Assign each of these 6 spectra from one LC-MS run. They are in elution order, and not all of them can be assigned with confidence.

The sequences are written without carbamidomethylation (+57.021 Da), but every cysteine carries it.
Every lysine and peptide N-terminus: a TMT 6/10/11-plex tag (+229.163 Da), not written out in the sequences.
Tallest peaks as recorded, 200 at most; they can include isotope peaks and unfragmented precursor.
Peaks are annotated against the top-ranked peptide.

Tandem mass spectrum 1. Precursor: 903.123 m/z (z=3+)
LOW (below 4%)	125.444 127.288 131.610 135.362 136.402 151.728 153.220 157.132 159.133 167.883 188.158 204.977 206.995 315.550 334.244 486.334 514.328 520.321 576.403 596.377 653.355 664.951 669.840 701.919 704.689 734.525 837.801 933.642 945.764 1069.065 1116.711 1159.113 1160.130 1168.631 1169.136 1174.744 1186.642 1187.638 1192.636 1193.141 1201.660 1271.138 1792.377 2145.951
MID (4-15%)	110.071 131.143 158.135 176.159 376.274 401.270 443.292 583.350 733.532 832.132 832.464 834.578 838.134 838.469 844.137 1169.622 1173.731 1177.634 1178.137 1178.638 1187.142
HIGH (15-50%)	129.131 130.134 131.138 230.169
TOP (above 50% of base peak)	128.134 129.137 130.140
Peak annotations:
m/z 376.27: y1 +K
m/z 733.53: y2 +K
m/z 834.58: y3 +T
m/z 933.64: y4 +V
m/z 443.29: b2 +GR
m/z 514.33: b3 +A
m/z 1116.71: y7-H3PO4
m/z 1173.73: y8-H3PO4
m/z 701.92: y10-H3PO4 2+
m/z 583.35: b4-H3PO4
m/z 669.84: b11-H3PO4 2+
m/z 486.33: a3
m/z 110.07: imm. H
m/z 230.17: whole tag
m/z 128.13: tag reporter
m/z 129.13: tag reporter
m/z 129.14: tag reporter
m/z 130.13: tag reporter
m/z 130.14: tag reporter
m/z 131.14: tag reporter
m/z 131.14: tag reporter
m/z 1174.74: y8-H3PO4 13C
Sequences that fit:
- GRAS(ph)SHSSQTQGGGS(ph)VTKK, possible, 45%
- GRASSHS(ph)SQTQGGGS(ph)VTKK, unlikely, 20%
- GRASS(ph)HSSQTQGGGS(ph)VTKK, unlikely, 15%
- GRASSHSS(ph)QTQGGGS(ph)VTKK, unlikely, 15%
Species: Homo sapiens

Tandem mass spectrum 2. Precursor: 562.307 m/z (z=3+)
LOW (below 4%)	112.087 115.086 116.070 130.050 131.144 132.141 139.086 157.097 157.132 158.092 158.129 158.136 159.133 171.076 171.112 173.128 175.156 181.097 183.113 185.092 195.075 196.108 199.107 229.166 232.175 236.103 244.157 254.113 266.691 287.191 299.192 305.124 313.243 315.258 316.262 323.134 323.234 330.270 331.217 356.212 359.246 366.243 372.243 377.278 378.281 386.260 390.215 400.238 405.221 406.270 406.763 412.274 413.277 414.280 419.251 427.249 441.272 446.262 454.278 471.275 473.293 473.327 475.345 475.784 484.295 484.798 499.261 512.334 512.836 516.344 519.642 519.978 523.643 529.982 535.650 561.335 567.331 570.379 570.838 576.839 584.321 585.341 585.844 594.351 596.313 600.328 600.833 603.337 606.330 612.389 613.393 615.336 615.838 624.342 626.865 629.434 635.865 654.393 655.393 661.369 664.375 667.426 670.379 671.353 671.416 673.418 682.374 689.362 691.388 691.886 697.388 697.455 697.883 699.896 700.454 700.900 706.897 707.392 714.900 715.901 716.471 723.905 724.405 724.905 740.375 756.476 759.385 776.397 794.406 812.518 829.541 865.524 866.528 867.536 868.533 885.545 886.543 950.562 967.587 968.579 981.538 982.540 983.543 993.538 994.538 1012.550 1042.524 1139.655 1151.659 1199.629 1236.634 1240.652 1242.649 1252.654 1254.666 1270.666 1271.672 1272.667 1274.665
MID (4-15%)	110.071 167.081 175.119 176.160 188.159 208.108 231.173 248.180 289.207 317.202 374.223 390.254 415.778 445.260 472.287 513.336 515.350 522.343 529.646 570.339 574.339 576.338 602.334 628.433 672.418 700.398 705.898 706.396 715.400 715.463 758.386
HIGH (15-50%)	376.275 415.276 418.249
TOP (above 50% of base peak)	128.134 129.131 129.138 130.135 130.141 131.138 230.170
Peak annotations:
m/z 376.28: y1 +K
m/z 266.69: y2 2+ +R
m/z 323.23: y3 2+ +L
m/z 829.54: y5 +PS
m/z 415.28: y5 2+
m/z 317.20: b1 +S
m/z 418.25: b2 +T
m/z 602.33: b4 +PS
m/z 689.36: b5 +S
m/z 359.25: y1-NH3
m/z 515.35: y2-NH3
m/z 628.43: y3-NH3
m/z 715.46: y4-NH3
m/z 812.52: y5-NH3
m/z 406.27: y5-H2O 2+
m/z 406.76: y5-NH3 2+
m/z 585.34: y9-H3PO4 2+
m/z 635.87: y10-H3PO4 2+
m/z 400.24: b2-H2O
m/z 584.32: b4-H2O
m/z 671.35: b5-H2O
m/z 758.39: b6-H3PO4
m/z 606.33: b10-H3PO4 2+
m/z 289.21: a1
m/z 390.25: a2
m/z 574.34: a4
m/z 661.37: a5
m/z 529.65: precursor-H3PO4 3+
m/z 454.28: int PSLR
m/z 112.09: imm. R-NH3
m/z 230.17: whole tag
m/z 128.13: tag reporter
m/z 129.13: tag reporter
m/z 129.14: tag reporter
m/z 130.14: tag reporter
m/z 130.14: tag reporter
m/z 131.14: tag reporter
m/z 131.14: tag reporter
m/z 132.14: tag reporter 13C
m/z 231.17: whole tag 13C
m/z 232.18: whole tag 13C2
m/z 377.28: y1 13C
m/z 378.28: y1 13C2
m/z 415.78: y5 2+ 13C
m/z 419.25: b2 13C
m/z 529.98: precursor-H3PO4 3+ 13C
m/z 585.84: y9-H3PO4 2+ 13C
m/z 603.34: b4 13C
m/z 629.43: y3-NH3 13C
m/z 716.47: y4-NH3 13C
m/z 759.39: b6-H3PO4 13C
Sequences that fit:
- STPSSS(ph)PSLRK, likely, 65%
- STPSSSPS(ph)LRK, unlikely, 15%
- STPSS(ph)SPSLRK, unlikely, 10%
Species: Homo sapiens

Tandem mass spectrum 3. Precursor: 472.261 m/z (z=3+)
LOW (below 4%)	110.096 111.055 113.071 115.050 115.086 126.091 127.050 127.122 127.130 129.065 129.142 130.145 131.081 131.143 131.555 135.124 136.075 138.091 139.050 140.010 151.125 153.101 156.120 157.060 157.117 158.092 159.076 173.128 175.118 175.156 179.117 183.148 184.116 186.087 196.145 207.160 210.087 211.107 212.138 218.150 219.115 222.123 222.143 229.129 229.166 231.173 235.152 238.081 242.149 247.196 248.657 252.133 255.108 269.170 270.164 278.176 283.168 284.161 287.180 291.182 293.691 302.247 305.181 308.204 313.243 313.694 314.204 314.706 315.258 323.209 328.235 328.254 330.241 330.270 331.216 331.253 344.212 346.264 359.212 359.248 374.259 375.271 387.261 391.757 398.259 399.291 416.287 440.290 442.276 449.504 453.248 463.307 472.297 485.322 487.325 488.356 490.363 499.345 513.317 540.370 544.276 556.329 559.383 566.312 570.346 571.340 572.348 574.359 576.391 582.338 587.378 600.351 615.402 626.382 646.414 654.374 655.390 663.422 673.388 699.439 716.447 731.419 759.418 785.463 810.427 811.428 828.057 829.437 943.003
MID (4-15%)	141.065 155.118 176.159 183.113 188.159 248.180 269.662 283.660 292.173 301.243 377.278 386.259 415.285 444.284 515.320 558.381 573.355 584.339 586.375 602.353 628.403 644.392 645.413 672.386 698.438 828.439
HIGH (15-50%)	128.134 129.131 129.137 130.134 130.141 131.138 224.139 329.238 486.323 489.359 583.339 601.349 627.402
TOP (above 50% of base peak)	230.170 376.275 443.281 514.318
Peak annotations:
m/z 376.28: y1 +K
m/z 489.36: y2 +L
m/z 329.24: b1 +V
m/z 443.28: b2 +N
m/z 514.32: b3 +A
m/z 601.35: b4 +S
m/z 672.39: b5 +A
m/z 759.42: b6 +S
m/z 359.25: y1-NH3
m/z 558.38: y3-H3PO4
m/z 645.41: y4-H3PO4
m/z 323.21: y4-H3PO4 2+
m/z 716.45: y5-H3PO4
m/z 583.34: b4-H2O
m/z 654.37: b5-H2O
m/z 828.44: b7-H3PO4
m/z 301.24: a1
m/z 415.29: a2
m/z 486.32: a3
m/z 573.36: a4
m/z 644.39: a5
m/z 731.42: a6
m/z 131.08: int AS-CO
m/z 141.07: int AS-H2O
m/z 158.09: int NA-CO
m/z 159.08: int AS
m/z 186.09: int NA
m/z 230.17: whole tag
m/z 127.12: tag reporter
m/z 127.13: tag reporter
m/z 128.13: tag reporter
m/z 129.13: tag reporter
m/z 129.14: tag reporter
m/z 129.14: tag reporter
m/z 130.13: tag reporter
m/z 130.14: tag reporter
m/z 130.15: tag reporter
m/z 131.14: tag reporter
m/z 131.14: tag reporter
m/z 231.17: whole tag 13C
m/z 302.25: a1 13C
m/z 330.24: b1 13C
m/z 377.28: y1 13C
m/z 416.29: a2 13C
m/z 444.28: b2 13C
m/z 487.33: a3 13C
m/z 490.36: y2 13C
m/z 515.32: b3 13C
m/z 559.38: y3-H3PO4 13C
m/z 574.36: a4 13C
m/z 584.34: b4-H2O 13C
m/z 602.35: b4 13C
m/z 646.41: y4-H3PO4 13C
m/z 673.39: b5 13C
m/z 829.44: b7-H3PO4 13C
Sequences that fit:
- VNASASS(ph)LK, likely, 80%
- VNASAS(ph)SLK, unlikely, 15%
Species: Homo sapiens

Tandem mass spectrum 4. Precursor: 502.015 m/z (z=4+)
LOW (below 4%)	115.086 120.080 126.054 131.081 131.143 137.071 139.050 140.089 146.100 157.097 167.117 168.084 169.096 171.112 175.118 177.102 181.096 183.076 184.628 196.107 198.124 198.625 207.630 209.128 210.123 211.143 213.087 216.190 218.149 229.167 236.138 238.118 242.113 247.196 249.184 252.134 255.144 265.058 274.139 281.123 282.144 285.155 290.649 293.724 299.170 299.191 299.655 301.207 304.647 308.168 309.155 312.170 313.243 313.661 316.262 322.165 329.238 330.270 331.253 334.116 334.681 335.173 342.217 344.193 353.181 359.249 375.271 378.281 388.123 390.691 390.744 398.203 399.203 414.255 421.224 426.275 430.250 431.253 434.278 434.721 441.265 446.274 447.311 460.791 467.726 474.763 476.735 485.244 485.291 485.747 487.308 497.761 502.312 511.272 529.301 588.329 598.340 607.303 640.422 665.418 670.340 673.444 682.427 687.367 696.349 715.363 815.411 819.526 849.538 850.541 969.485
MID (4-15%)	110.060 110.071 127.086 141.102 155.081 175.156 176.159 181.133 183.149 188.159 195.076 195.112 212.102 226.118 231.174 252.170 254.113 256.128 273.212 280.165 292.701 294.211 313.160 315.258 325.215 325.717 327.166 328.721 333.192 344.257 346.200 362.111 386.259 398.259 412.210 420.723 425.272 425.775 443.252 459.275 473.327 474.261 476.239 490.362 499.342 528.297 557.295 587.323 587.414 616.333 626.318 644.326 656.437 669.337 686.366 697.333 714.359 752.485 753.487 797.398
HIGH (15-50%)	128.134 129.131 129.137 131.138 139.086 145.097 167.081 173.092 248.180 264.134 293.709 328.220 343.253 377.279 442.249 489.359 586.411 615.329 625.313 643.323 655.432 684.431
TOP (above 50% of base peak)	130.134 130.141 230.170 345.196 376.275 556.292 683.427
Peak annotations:
m/z 376.28: y1 +K
m/z 489.36: y2 +L
m/z 586.41: y3 +P
m/z 293.71: y3 2+
m/z 474.26: y6 2+ +PPS(ph)
m/z 345.20: b1 +D
m/z 442.25: b2 +P
m/z 556.29: b3 +N
m/z 643.32: b4 +S
m/z 714.36: b5 +A
m/z 815.41: b6 +T
m/z 359.25: y1-NH3
m/z 655.43: y4-H3PO4
m/z 328.22: y4-H3PO4 2+
m/z 752.49: y5-H3PO4
m/z 849.54: y6-H3PO4
m/z 425.27: y6-H3PO4 2+
m/z 460.79: y7-H3PO4 2+
m/z 625.31: b4-H2O
m/z 696.35: b5-H2O
m/z 697.33: b5-NH3
m/z 797.40: b6-H2O
m/z 969.49: b8-H2O
m/z 414.26: a2
m/z 528.30: a3
m/z 615.33: a4
m/z 686.37: a5
m/z 497.76: precursor-NH3 4+
m/z 141.10: int AP-CO
m/z 145.10: int AT-CO
m/z 155.08: int AT-H2O
m/z 167.12: int PP-CO
m/z 169.10: int AP
m/z 173.09: int AT
m/z 183.15: int PL-CO
m/z 195.11: int PP
m/z 211.14: int PL
m/z 212.10: int PN
m/z 256.13: int TAT-H2O
m/z 265.06: int PS(ph)
m/z 274.14: int TAT
m/z 362.11: int PPS(ph)
m/z 230.17: whole tag
m/z 128.13: tag reporter
m/z 129.13: tag reporter
m/z 129.14: tag reporter
m/z 130.13: tag reporter
m/z 130.14: tag reporter
m/z 131.14: tag reporter
m/z 131.14: tag reporter
m/z 146.10: int AT-CO 13C
m/z 231.17: whole tag 13C
m/z 294.21: y3 2+ 13C
m/z 328.72: y4-H3PO4 2+ 13C
m/z 346.20: b1 13C
m/z 377.28: y1 13C
m/z 378.28: y1 13C2
m/z 425.78: y6-H3PO4 2+ 13C
m/z 426.28: y6-H3PO4 2+ 13C2
m/z 443.25: b2 13C
m/z 474.76: y6 2+ 13C
m/z 490.36: y2 13C
m/z 529.30: a3 13C
m/z 557.30: b3 13C
m/z 587.41: y3 13C
m/z 616.33: a4 13C
m/z 626.32: b4-H2O 13C
m/z 644.33: b4 13C
m/z 656.44: y4-H3PO4 13C
m/z 687.37: a5 13C
m/z 715.36: b5 13C
m/z 753.49: y5-H3PO4 13C
m/z 850.54: y6-H3PO4 13C
Sequences that fit:
- DPNSATATAPPS(ph)PLK, confident, 99%
Intensity explained: 67%
Species: Homo sapiens
Order not shown by the fragments: A7-A9, P10-S12

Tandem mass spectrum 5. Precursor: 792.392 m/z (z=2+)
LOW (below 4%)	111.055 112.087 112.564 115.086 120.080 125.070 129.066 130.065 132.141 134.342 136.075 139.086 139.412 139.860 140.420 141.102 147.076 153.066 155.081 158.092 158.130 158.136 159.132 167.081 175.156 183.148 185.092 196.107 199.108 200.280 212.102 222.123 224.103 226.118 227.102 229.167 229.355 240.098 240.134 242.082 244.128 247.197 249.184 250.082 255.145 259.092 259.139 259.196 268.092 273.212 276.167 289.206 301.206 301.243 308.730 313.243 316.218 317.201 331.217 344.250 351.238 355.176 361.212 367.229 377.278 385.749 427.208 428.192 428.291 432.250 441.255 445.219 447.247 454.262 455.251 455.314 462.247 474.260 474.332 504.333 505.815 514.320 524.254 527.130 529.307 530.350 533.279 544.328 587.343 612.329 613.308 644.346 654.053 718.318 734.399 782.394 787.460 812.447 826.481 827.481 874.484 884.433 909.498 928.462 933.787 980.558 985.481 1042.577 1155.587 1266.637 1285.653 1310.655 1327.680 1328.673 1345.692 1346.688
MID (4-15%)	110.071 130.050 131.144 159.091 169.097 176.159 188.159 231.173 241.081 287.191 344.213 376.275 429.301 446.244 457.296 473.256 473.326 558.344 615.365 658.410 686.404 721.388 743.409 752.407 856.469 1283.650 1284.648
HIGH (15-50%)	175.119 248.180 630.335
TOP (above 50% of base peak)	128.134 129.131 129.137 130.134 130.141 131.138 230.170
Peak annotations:
m/z 175.12: y1 +R
m/z 276.17: y2 +T
m/z 462.25: y3 +W
m/z 533.28: y4 +A
m/z 630.34: y5 +P
m/z 287.19: b1 +G
m/z 344.21: b2 +G
m/z 457.30: b3 +L
m/z 558.34: b4 +T
m/z 615.37: b5 +G
m/z 686.40: b6 +A
m/z 158.09: y1-NH3
m/z 259.14: y2-NH3
m/z 445.22: y3-NH3
m/z 612.33: y5-H2O
m/z 613.31: y5-NH3
m/z 928.46: y9-H3PO4
m/z 856.47: b8-H3PO4
m/z 259.20: a1
m/z 316.22: a2
m/z 429.30: a3
m/z 530.35: a4
m/z 658.41: a6
m/z 743.41: precursor-H3PO4 2+
m/z 355.18: int PAW
m/z 112.09: imm. R-NH3
m/z 159.09: imm. W
m/z 230.17: whole tag
m/z 128.13: tag reporter
m/z 129.13: tag reporter
m/z 129.14: tag reporter
m/z 130.13: tag reporter
m/z 130.14: tag reporter
m/z 131.14: tag reporter
m/z 131.14: tag reporter
m/z 132.14: tag reporter 13C
m/z 231.17: whole tag 13C
Sequences that fit:
- GGLTGATS(ph)PAWTR, confident, 98%
Intensity explained: 68%
Species: Homo sapiens
Order not shown by the fragments: T7-S8

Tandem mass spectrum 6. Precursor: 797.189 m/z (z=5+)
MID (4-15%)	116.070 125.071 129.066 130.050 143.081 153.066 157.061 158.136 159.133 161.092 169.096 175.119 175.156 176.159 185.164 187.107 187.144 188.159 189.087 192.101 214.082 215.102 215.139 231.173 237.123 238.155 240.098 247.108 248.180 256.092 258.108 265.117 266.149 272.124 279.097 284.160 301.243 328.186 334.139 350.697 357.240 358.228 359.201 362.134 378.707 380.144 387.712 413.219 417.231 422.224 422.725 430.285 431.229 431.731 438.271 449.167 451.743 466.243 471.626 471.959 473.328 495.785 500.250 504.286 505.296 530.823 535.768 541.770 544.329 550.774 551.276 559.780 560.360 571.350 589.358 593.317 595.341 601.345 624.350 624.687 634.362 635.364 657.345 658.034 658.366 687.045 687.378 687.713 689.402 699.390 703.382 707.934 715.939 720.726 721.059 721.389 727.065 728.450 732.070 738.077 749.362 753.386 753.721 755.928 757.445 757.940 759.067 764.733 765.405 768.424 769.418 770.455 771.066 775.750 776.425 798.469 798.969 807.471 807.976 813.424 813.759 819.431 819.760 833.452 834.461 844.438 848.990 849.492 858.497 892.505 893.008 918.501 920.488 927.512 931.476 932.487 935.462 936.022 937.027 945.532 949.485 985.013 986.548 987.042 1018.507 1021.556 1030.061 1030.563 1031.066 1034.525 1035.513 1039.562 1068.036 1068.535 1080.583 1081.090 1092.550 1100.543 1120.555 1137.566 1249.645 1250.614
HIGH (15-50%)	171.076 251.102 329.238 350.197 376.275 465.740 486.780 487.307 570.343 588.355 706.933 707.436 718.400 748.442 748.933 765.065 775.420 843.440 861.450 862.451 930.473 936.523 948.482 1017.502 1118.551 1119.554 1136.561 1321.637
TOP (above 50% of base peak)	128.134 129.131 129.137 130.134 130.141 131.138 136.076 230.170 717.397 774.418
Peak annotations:
m/z 376.28: y1 +K
m/z 634.36: y3 +EE
m/z 755.93: y8 2+
m/z 504.29: y8 3+
m/z 329.24: b1 +V
m/z 430.29: b2 +T
m/z 487.31: b3 +G
m/z 588.36: b4 +T
m/z 717.40: b5 +E
m/z 774.42: b6 +G
m/z 861.45: b7 +S
m/z 948.48: b8 +S
m/z 1035.51: b9 +S
m/z 1136.56: b10 +T
m/z 1249.65: b11 +L
m/z 703.38: y4-H3PO4
m/z 530.82: y5-H3PO4 2+
m/z 706.93: y8-H3PO4 2+
m/z 819.43: y10-NH3 2+
m/z 807.47: y11-H3PO4 2+
m/z 985.01: y14-H2O 2+
m/z 570.34: b4-H2O
m/z 699.39: b5-H2O
m/z 843.44: b7-H2O
m/z 930.47: b8-H2O
m/z 1017.50: b9-H2O
m/z 1118.55: b10-H2O
m/z 301.24: a1
m/z 560.36: a4
m/z 689.40: a5
m/z 833.45: a7
m/z 920.49: a8
m/z 266.15: int SPV-H2O
m/z 284.16: int SPV
m/z 328.19: int LVD
m/z 136.08: imm. Y
m/z 230.17: whole tag
m/z 128.13: tag reporter
m/z 129.13: tag reporter
m/z 129.14: tag reporter
m/z 130.13: tag reporter
m/z 130.14: tag reporter
m/z 131.14: tag reporter
m/z 231.17: whole tag 13C
m/z 571.35: b4-H2O 13C
m/z 589.36: b4 13C
m/z 635.36: y3 13C
m/z 707.44: y8-H3PO4 2+ 13C
m/z 707.93: y8-H3PO4 2+ 13C2
m/z 718.40: b5 13C
m/z 775.42: b6 13C
m/z 776.43: b6 13C2
m/z 807.98: y11-H3PO4 2+ 13C
m/z 834.46: a7 13C
m/z 844.44: b7-H2O 13C
m/z 862.45: b7 13C
m/z 931.48: b8-H2O 13C
m/z 932.49: b8-H2O 13C2
m/z 949.49: b8 13C
m/z 1018.51: b9-H2O 13C
m/z 1119.55: b10-H2O 13C
m/z 1120.56: b10-H2O 13C2
m/z 1137.57: b10 13C
Sequences that fit:
- VTGTEGSSSTLVDY(ph)TSTSSTGGSPVRKS(ph)EEK, unlikely, 15%
- VTGTEGSSSTLVDYTSTSST(ph)GGSPVRKS(ph)EEK, unlikely, 15%
- VTGTEGSSSTLVDYTSTS(ph)STGGSPVRKS(ph)EEK, unlikely, 10%
- VTGTEGSSSTLVDYTS(ph)TSSTGGSPVRKS(ph)EEK, unlikely, 10%

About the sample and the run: The specimen is from Homo sapiens. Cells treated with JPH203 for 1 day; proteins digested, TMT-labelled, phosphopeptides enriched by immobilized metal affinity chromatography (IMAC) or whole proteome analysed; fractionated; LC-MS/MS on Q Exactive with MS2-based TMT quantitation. Recorded for this sample: strain: KKU-100; material: biliary tract cancer cells; extract: IMAC phosphopeptide enrichment. Digestion enzyme: trypsin. MS/MS acquired on Q Exactive.